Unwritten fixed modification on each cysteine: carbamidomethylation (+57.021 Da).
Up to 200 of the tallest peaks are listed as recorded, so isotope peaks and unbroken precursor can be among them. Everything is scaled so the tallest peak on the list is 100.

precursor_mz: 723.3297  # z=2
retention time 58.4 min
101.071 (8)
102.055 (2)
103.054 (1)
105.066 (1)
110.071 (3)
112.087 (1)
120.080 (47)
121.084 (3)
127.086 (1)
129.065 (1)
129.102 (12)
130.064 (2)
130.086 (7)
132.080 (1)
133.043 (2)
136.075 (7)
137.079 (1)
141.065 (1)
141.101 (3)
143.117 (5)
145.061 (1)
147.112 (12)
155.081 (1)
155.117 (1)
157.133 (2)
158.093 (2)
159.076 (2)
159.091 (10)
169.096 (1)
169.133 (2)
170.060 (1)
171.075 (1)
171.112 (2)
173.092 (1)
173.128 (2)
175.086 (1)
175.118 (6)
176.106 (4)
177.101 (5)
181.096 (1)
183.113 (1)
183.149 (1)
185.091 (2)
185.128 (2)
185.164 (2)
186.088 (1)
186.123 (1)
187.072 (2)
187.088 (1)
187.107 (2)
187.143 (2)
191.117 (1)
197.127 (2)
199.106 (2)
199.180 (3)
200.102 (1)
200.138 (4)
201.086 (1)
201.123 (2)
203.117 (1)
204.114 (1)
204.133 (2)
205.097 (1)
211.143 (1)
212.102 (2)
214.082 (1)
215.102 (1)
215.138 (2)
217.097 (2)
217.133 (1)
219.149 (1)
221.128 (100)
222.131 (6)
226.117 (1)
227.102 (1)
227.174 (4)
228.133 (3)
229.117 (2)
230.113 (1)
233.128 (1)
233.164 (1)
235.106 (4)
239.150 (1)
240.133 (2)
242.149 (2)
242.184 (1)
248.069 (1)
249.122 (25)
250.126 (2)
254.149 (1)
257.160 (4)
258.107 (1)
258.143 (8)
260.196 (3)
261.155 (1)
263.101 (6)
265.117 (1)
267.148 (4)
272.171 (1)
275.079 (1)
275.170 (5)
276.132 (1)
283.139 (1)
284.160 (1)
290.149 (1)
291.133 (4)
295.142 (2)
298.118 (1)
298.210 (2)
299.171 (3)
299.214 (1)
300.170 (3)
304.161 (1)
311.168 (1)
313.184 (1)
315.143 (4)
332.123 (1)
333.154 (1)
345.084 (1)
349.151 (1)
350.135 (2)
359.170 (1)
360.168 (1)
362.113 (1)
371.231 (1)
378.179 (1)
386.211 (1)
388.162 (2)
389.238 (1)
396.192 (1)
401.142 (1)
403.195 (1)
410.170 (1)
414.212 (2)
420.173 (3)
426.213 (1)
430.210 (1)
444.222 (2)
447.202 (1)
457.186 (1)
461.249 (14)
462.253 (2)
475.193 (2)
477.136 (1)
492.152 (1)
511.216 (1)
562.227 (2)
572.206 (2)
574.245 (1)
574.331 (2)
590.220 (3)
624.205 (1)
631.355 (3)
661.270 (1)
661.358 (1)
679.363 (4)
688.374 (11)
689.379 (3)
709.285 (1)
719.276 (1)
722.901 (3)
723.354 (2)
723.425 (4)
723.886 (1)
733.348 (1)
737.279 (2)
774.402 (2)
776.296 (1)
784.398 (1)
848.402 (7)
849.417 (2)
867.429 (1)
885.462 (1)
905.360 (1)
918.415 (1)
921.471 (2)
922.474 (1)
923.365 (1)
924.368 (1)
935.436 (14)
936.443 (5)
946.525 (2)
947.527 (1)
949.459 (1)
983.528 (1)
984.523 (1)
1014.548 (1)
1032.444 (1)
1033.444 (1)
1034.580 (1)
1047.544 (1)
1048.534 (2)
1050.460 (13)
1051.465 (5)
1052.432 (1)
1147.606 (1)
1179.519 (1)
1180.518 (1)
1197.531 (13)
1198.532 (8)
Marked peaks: 147.112 y1, 275.170 y2, 461.249 y3, 574.331 y4, 631.355 y5, 688.374 y6, 848.402 y7, 935.436 y8, 1050.460 y9, 1197.531 y10, 249.122 b2, 396.192 b3, 511.216 b4, 129.102 y1-H2O, 130.086 y1-NH3, 257.160 y2-H2O, 258.143 y2-NH3, 444.222 y3-NH3, 918.415 y8-NH3, 1032.444 y9-H2O, 1033.444 y9-NH3, 1179.519 y10-H2O, 378.179 b3-H2O, 221.128 a2, 143.117 GL-CO internal, 171.112 GL internal, 228.133 GGL internal, 235.106 FD-CO internal, 248.069 SC internal, 263.101 FD internal, 267.148 FF-CO internal, 275.079 CGG internal, 295.142 FF internal, 300.170 LW internal, 315.143 WQ internal, 332.123 FDS-H2O internal, 350.135 FDS internal, 362.113 SCGG internal, 388.162 CGGL internal, 410.170 FFD internal, 414.212 GGLW internal, 101.071 immonium Q, 120.080 immonium F, 133.043 immonium C(cam), 159.091 immonium W, 121.084 immonium F 13C, 222.131 a2 13C, 250.126 b2 13C, 462.253 y3 13C, 689.379 y6 13C, 936.443 y8 13C, 1051.465 y9 13C, 1180.518 y10-H2O 13C, 1198.532 y10 13C
Potential peptides:
1. TFFDSCGGLWQK [99%]
Modifications: only the fixed ones
Formula: C66H92N16O19S
Calculated mass: 1444.6445 Da
Explained intensity: 66%
Cleavages seen: 10 of 11
Organism: Phaeodactylum tricornutum
Neutral mass: 1444.645 Da

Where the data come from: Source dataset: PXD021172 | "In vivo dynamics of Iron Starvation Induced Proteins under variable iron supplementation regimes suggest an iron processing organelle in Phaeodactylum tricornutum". The sample was taken from Phaeodactylum tricornutum. Experimental condition: material: cells. The proteins underwent trypsin digestion. Tandem mass spectra were obtained on Q Exactive Plus.